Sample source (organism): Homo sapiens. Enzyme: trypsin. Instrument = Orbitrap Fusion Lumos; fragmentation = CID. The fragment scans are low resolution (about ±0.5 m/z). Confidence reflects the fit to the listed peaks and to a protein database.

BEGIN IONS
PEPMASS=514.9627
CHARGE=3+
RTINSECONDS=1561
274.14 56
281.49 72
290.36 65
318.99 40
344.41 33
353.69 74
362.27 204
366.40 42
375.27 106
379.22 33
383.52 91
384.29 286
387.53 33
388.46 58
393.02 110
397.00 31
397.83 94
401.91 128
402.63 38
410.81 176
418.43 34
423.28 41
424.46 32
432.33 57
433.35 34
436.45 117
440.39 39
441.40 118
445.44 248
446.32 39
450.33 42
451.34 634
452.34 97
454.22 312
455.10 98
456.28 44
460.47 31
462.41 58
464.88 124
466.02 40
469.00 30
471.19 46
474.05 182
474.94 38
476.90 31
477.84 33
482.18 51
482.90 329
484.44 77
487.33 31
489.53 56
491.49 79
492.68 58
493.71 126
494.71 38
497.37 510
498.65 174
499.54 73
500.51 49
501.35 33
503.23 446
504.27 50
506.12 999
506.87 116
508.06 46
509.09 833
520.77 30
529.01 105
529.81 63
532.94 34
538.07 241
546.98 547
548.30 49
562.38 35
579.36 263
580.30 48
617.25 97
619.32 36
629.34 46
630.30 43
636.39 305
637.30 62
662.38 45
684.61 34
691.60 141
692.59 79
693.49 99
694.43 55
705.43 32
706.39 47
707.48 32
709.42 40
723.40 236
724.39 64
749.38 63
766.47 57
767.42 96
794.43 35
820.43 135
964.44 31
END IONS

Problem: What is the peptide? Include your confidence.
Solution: NK(tmtpro)DSASGQK(tmtpro) (confidence 0.99)

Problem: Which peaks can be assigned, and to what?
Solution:
- 362.27: y4^2
- 375.27: b4^2
- 397.83: y5^2
- 401.91: b5-H2O^2
- 410.81: b5^2
- 441.40: y6^2
- 445.44: b6-H2O^2
- 451.34: y1
- 452.34: y1 13C
- 454.22: b6^2
- 482.90: b7^2
- 498.65: y7^2
- 509.09: parent-H2O^3
- 546.98: b8^2
- 579.36: y2
- 580.30: y2 13C
- 636.39: y3
- 637.30: y3 13C
- 662.38: b3
- 723.40: y4
- 724.39: y4 13C
- 749.38: b4
- 794.43: y5
- 820.43: b5
- 964.44: b7